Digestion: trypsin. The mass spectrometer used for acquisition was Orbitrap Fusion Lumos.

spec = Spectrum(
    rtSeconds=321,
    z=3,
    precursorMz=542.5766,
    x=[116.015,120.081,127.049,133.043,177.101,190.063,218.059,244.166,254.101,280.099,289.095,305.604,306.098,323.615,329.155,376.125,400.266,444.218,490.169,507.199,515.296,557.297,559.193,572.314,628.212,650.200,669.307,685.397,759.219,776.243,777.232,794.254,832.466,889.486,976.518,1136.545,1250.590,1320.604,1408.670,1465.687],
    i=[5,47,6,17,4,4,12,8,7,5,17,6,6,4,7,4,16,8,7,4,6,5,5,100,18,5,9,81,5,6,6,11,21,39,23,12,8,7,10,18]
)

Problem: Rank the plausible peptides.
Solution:
#1 C[Carbamidomethyl]GASNC[Carbamidomethyl]SGFLGDRPK (0.99)

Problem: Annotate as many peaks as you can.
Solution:
120.08 → imm. F
133.04 → a1
190.06 → a2
218.06 → b2
244.17 → y2
289.10 → b3
329.16 → GDR internal
376.13 → b4
400.27 → y3
490.17 → b5
515.30 → y4
572.31 → y5
650.20 → b6
685.40 → y6
776.24 → b8-H2O
777.23 → b8-NH3
794.25 → b8
832.47 → y7
889.49 → y8
976.52 → y9
1136.55 → y10
1250.59 → y11
1320.60 → y12-NH3
1408.67 → y13
1465.69 → y14

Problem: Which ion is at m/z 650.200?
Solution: The signal at m/z 650.200 is annotated b6: the first 6 residues (CGASNC), charge 1+.

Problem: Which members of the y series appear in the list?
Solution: y2, y3, y4, y5, y6, y7, y8, y9, y10, y11, y13 and y14.

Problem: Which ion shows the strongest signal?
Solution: m/z 572.314, ion y5, the last 5 residues (GDRPK), charge 1+.

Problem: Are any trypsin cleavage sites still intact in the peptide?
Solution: No site was missed.